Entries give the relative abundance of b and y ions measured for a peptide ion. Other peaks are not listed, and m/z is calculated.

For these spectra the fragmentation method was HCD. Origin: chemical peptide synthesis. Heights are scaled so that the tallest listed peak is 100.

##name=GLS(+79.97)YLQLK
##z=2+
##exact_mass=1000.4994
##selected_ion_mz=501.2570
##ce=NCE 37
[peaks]
147.113;60 y1|171.113;36 b2|260.197;82 y2|338.111;13 b3|388.255;54 y3|
501.340;100 y4|664.403;41 y5|831.401;9 y6
$$$$

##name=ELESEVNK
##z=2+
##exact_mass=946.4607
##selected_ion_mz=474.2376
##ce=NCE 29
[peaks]
147.113;14 y1|243.134;14 b2|261.156;53 y2|288.653;2 y5++|360.224;34 y3|
409.716;4 y7++|489.267;22 y4|576.299;100 y5|687.320;37 b6|705.341;80 y6|
818.425;5 y7
$$$$

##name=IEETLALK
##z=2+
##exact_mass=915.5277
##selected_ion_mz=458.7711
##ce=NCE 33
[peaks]
147.113;27 y1|243.134;35 b2|260.197;30 y2|331.234;33 y3|372.177;3 b3|
444.318;15 y4|473.224;8 b4|545.366;25 y5|674.408;81 y6|803.451;100 y7
$$$$